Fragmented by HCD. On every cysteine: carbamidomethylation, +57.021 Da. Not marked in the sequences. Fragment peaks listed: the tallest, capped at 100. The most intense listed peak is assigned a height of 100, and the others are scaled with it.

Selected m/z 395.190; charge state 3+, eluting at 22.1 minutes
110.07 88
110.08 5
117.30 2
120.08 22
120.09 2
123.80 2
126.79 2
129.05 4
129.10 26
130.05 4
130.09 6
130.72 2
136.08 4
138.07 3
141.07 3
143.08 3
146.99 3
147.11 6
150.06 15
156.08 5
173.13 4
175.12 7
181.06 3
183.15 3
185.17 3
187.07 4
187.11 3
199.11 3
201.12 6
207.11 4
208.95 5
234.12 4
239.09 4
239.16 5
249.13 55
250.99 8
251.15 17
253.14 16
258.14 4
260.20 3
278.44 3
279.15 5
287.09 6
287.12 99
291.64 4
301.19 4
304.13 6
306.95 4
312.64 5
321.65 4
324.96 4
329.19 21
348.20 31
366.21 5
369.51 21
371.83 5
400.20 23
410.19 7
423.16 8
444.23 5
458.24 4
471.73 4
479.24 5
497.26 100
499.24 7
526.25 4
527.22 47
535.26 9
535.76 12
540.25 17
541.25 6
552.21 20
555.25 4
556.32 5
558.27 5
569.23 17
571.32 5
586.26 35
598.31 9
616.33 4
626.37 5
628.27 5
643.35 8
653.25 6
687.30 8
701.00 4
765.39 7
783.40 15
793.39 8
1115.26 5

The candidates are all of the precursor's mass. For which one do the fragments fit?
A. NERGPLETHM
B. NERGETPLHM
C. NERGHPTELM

Answer B: NERGETPLHM. Count the b and y ions that match: 3 for A, 9 for B and 2 for C.

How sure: very strong
Assignments:
* 110.07 = immonium H
* 150.06 = y1
* 187.07 = internal GE
* 199.11 = internal TP
* 249.13 = y4++
* 251.15 = internal LH
* 287.12 = y2
* 348.20 = internal PLH
* 400.20 = y3
* 444.23 = internal RGET
* 497.26 = y4
* 535.26 = y9++
* 558.27 = a5
* 569.23 = b5-NH3
* 586.26 = b5
* 598.31 = y5
* 687.30 = b6